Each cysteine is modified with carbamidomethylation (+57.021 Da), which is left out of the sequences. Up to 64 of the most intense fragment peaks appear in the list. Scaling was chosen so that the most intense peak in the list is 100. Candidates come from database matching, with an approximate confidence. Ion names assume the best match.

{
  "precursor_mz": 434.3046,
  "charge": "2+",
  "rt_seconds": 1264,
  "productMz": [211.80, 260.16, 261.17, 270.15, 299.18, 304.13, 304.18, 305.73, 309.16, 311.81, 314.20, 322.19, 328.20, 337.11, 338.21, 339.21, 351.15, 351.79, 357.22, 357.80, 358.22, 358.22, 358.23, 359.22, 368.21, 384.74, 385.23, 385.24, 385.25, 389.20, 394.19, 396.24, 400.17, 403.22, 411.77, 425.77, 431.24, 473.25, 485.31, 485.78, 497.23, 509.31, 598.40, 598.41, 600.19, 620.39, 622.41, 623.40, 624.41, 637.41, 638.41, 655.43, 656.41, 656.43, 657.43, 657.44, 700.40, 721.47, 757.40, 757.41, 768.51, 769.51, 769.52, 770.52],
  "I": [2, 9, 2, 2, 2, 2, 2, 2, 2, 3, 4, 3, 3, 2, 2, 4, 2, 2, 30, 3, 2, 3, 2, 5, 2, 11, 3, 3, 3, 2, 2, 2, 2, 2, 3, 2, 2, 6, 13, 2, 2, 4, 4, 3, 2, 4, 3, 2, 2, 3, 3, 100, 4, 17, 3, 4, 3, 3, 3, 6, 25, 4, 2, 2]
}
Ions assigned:
y2: 260.16
y3: 357.22
y4: 485.31
y5: 598.40
y6: 655.43
y7: 768.51
y7^2+: 384.74
b3: 270.15
b7: 721.47
y3-18: 339.21
y6-17: 638.41
y6 isotope: 656.41
y7 isotope: 769.51
Possible identities:
  VLGLKPLK | 0.99
Chemical formula: C42H78N10O9
Calculated monoisotopic mass: 866.5953 Da
Protein: 60S large subunit ribosomal protein eL18 (A0A7L5NT31)
Location: 91-98
Measured neutral mass: 866.595 Da
Order not shown by the fragments: none

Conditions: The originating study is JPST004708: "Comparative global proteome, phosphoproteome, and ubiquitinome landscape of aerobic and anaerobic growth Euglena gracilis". The sample originates from Euglena gracilis. Sample details: strain: NIES-48; material: cells; treatment: anaerobic (sealed, dark, no shaking, 2 days); medium: nitrogen-free modified Cramer-Myers medium pH 3.5; extract: K-epsilon-GG ubiquitin remnant peptide enrichment; method: timsTOF HT, 60 min gradient, DDA. The proteins had been digested by trypsin. Fragment m/z values are accurate only to about 0.5.